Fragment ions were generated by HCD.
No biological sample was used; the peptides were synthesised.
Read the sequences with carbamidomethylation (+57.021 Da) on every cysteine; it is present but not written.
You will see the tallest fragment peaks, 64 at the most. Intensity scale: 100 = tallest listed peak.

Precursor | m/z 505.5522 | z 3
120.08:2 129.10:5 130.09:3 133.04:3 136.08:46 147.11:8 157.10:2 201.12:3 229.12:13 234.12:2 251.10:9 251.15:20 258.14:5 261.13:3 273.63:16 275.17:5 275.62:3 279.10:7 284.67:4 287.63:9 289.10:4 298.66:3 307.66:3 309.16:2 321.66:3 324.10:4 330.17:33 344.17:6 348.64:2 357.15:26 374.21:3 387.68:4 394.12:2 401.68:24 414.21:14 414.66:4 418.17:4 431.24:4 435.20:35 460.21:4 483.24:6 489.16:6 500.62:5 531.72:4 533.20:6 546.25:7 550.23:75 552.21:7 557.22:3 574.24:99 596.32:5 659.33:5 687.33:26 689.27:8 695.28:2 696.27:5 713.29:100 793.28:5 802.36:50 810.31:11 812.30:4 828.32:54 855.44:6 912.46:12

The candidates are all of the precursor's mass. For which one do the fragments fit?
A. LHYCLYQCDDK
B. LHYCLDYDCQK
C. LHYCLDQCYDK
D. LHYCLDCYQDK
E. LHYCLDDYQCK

Chosen: B (LHYCLDYDCQK). Ion types: b and y; matched: 9 for A, 17 for B, 13 for C, 13 for D and 14 for E.

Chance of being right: 0.99
Assigned peaks: 129.10 is y1-H2O | 130.09 is y1-NH3 | 133.04 is imm C(cam) | 136.08 is imm Y | 147.11 is y1 | 201.12 is internal LD-CO | 229.12 is internal LD | 251.10 is internal DY-CO | 251.15 is b2 | 258.14 is y2-NH3 | 275.17 is y2 | 275.62 is y4++ | 279.10 is internal DY | 287.63 is b4++ | 289.10 is internal CQ | 324.10 is internal YC | 344.17 is b5++ | 348.64 is y5-NH3++ | 357.15 is y5++ | 394.12 is internal DYD | 401.68 is b6++ | 414.21 is b3 | 414.66 is y6++ | 418.17 is y3-NH3 | 435.20 is y3 | 531.72 is b8-H2O++ | 533.20 is y4-NH3 | 546.25 is a4 | 550.23 is y4 | 552.21 is internal YCLD | 574.24 is b4 | 659.33 is a5 | 687.33 is b5 | 695.28 is y5-H2O | 696.27 is y5-NH3 | 713.29 is y5 | 802.36 is b6 | 810.31 is y6-H2O | 828.32 is y6